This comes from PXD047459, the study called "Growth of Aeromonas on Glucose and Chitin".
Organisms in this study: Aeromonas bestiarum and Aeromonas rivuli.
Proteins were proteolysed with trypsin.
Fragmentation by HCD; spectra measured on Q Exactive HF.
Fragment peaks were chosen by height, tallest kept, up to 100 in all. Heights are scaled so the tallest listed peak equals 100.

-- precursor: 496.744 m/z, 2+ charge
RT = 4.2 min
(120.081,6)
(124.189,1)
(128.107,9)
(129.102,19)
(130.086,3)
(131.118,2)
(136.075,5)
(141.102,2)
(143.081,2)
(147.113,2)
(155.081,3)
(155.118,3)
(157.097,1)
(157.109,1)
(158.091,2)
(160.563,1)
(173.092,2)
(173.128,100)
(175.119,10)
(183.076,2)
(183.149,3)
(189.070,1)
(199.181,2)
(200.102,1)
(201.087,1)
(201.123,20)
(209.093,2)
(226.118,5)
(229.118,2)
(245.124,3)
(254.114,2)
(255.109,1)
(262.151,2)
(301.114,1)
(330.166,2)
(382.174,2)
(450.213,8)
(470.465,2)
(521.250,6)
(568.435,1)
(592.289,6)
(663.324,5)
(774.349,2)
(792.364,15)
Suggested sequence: TVEAAAGMSR (0.99)
Mods: none
Formula: C39H69N13O15S
Calculated monoisotopic mass: 991.4757 Da
Intensity explained: 72%
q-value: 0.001
From protein: Fatty acid oxidation complex subunit alpha (fadB, A0AAW7I2V3)
Observed mass: 991.473 Da
Peak identities: 143.081 is internal AA; 157.109 is y1-18; 158.091 is y1-17; 173.092 is internal EA-28; 173.128 is a2; 175.119 is y1; 183.076 is internal EA-18; 189.070 is internal GM; 200.102 is internal AAG; 201.087 is internal EA; 201.123 is b2; 229.118 is internal VE; 245.124 is y2-17; 262.151 is y2; 330.166 is b3; 450.213 is y4; 521.250 is y5; 592.289 is y6; 663.324 is y7; 774.349 is y8-18; 792.364 is y8